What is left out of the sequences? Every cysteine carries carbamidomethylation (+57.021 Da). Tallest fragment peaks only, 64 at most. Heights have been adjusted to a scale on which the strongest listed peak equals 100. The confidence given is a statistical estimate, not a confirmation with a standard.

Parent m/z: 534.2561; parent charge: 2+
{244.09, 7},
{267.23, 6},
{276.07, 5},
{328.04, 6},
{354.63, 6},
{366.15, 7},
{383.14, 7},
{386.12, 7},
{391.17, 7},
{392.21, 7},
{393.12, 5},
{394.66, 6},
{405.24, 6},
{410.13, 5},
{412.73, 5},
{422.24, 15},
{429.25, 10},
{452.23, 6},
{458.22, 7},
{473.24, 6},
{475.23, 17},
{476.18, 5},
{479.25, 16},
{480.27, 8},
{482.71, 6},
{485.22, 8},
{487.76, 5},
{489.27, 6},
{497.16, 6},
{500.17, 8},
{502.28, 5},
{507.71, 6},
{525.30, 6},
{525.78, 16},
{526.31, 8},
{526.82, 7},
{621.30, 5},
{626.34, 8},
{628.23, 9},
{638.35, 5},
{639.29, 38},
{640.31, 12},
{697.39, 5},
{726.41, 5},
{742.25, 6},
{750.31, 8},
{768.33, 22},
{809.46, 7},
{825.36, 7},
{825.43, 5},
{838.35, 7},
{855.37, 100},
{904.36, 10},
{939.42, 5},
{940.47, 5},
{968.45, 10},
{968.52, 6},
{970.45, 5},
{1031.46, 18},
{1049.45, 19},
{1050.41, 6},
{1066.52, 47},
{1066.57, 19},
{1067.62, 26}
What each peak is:
mz,ion
392.21,y4
479.25,y5 +S
639.29,y6 +C
768.33,y7 +E
855.37,y8 +S
968.45,y9 +L
750.31,y7-H2O
Putative peptide: VLSECSSSAK [secure]
Modifications: only the fixed ones
Molecular formula: C42H74N12O18S
Calculated monoisotopic mass: 1066.4965 Da
Precursor mass error: +1.1 ppm
Explained intensity: 29%
Backbone bonds with an ion: 6 of 9
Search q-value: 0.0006
Precursor neutral mass: 1066.498 Da
Stretches of unproven order: S7-K10

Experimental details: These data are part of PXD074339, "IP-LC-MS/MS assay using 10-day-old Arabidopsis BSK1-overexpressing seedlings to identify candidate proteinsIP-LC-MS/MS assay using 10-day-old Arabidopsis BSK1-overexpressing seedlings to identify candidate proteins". organism=Arabidopsis thaliana. The protein sample was treated with trypsin for digestion. These are CID spectra acquired on timsTOF Pro.